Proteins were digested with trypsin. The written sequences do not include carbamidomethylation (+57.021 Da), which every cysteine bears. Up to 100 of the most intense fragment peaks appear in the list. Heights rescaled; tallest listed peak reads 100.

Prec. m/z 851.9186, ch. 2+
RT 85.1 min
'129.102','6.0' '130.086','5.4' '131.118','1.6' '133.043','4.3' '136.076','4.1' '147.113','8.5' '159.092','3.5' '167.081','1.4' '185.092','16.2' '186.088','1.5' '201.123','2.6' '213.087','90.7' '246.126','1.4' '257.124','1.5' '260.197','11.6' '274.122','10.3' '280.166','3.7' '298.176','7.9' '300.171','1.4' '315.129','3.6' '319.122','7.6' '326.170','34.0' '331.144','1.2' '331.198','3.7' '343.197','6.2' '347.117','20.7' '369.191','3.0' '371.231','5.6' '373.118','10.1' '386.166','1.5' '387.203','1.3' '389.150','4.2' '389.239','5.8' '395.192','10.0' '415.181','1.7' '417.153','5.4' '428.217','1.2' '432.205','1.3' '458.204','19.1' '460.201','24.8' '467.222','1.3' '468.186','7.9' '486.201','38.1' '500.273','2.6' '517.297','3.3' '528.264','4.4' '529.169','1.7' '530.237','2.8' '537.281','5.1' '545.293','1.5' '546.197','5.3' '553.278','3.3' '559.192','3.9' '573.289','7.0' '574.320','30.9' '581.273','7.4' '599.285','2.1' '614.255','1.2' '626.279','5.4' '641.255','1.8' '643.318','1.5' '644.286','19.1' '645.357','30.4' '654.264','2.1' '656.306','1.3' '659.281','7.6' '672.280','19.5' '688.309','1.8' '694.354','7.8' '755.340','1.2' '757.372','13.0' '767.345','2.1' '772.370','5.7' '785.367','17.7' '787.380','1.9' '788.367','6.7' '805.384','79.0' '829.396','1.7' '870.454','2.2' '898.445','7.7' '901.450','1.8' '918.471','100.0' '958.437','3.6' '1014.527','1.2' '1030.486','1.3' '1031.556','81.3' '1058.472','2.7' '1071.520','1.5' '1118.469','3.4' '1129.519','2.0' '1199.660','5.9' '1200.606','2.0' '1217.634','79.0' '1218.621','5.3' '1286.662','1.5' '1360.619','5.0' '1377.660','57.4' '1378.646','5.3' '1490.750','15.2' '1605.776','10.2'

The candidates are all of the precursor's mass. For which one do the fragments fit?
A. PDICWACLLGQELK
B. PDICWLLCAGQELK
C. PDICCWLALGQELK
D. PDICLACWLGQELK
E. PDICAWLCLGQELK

B, sequence PDICWLLCAGQELK. Series b and y, matched ions: 15 for A, 21 for B, 13 for C, 14 for D and 13 for E.

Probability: 99%
Matched peaks: 918.471 is y8, 213.087 is b2, 1031.556 is y9, 805.384 is y7, 1217.634 is y10, 1377.660 is y11, 486.201 is b4, 326.170 is b3, 574.320 is y5, 645.357 is y6, 460.201 is internal ICW, 347.117 is internal CW, 672.280 is b5, 458.204 is a4, 644.286 is a5, 785.367 is b6, 185.092 is a2, 1490.750 is y12, 757.372 is a6, 260.197 is y2, 274.122 is internal IC, 1605.776 is y13, 147.113 is y1, 468.186 is b4-18, 298.176 is a3, 898.445 is b7, 319.122 is internal CW-28, 573.289 is internal ICWL, 788.367 is y7-17, 129.102 is y1-18, 389.239 is y3, 371.231 is y3-18, 130.086 is y1-17, 417.153 is internal CAGQ, 133.043 is Imm-C(cam), 389.150 is internal DIC, 315.129 is internal GQE, 159.092 is Imm-W, 517.297 is y4, 1058.472 is b8, 500.273 is y4-17, 870.454 is a7, 654.264 is b5-18, 1200.606 is y10-17, 1129.519 is b9, 787.380 is y7-18, 901.450 is y8-17, 257.124 is internal AGQ, 386.166 is internal AGQE, 186.088 is internal GQ, 246.126 is internal IC-28, 300.171 is internal WL, 387.203 is internal LLC, 1030.486 is a8, 428.217 is internal GQEL, 1014.527 is y9-17